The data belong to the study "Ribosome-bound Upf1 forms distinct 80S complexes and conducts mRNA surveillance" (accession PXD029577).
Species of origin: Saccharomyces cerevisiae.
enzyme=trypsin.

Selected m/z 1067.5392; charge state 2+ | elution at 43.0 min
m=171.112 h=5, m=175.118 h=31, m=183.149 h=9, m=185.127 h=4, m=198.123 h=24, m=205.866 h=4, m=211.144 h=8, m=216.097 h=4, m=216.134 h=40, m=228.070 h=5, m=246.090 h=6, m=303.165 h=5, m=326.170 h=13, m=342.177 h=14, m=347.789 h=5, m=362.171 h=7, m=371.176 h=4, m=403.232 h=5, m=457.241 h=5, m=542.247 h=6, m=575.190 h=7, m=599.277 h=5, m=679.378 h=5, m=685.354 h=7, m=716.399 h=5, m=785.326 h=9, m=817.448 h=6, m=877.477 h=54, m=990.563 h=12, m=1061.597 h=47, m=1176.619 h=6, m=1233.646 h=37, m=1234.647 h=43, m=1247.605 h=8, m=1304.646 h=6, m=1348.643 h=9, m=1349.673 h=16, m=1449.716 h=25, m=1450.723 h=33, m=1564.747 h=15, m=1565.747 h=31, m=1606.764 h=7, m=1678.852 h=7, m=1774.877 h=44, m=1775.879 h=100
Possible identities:
1) GSSKPLDTDGDALPTYLLDR, near certain, 99%
PTMs: none; Chemical formula: C92H148N24O34; Monoisotopic mass: 2133.0590 Da; Precursor error: +2.3 ppm; Bonds covered: 12 of 19; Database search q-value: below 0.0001; Source protein: Ribosome biogenesis protein NSA2 (NSA2, P40078); Location: 75-94; Organism: Saccharomyces cerevisiae; Measured neutral mass: 2133.064 Da
Fragment matches:
- 877.477: y7
- 1061.597: y9
- 1774.877: y16
- 1234.647: y11 iso1
- 216.134: internal SK
- 1233.646: y11
- 1450.723: y13 iso1
- 175.118: y1
- 1449.716: y13
- 198.123: internal SK-H2O
- 1564.747: y14
- 342.177: b4-H2O
- 326.170: internal PLD
- 990.563: y8
- 183.149: internal PL-CO
- 211.144: internal PL
- 362.171: internal PTY
- 685.354: b7
- 542.247: internal PLDTD
- 1176.619: y10
- 403.232: y3
- 457.241: b5
- 303.165: internal SSK
- 679.378: y5
- 185.127: internal AL